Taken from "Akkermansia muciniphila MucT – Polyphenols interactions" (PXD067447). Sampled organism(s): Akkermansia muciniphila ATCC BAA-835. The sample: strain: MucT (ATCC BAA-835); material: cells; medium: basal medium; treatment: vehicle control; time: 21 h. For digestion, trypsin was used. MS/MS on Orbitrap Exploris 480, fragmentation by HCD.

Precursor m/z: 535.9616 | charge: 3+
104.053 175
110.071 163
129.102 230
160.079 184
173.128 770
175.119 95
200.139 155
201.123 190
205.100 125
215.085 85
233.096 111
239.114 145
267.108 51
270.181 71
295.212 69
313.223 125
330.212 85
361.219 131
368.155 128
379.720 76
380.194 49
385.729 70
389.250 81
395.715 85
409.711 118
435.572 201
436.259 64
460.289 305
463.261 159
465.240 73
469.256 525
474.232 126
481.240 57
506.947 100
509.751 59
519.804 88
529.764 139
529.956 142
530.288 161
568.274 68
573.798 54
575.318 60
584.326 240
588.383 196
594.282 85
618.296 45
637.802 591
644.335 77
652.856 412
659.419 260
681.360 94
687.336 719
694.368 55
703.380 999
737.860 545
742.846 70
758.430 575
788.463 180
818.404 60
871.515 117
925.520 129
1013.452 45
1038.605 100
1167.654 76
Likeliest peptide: SITHELHEAKAITR
Match probability: 99%
PTMs: none
Calculated monoisotopic mass: 1604.8635 Da
Precursor mass error: -0.3 ppm
Intensity explained: 61%
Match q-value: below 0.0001
Observed mass: 1604.863 Da
Peak labels:
y1 175.119
y3 389.250
y4 460.289
y5 588.383
y6 659.419
y6^2+ 330.212
y7 788.463
y8 925.520
y8^2+ 463.261
y9 1038.605
y9^2+ 519.804
y10 1167.654
y10^2+ 584.326
y11^2+ 652.856
y11^3+ 435.572
y12^2+ 703.380
y12^3+ 469.256
y13^3+ 506.947
b2 201.123
b5 568.274
b6 681.360
b7^2+ 409.711
b8^2+ 474.232
b9^2+ 509.751
b10^2+ 573.798
y7-18^2+ 385.729
y10-18^2+ 575.318
y12-18^2+ 694.368
a2 173.128
precursor-18^3+ 529.956
precursor-17^3+ 530.288
internal AK 200.139
internal TH 239.114
internal HE 267.108
internal KAI 313.223
internal THE 368.155
internal HEL 380.194
internal ITHE 481.240
Imm-H 110.071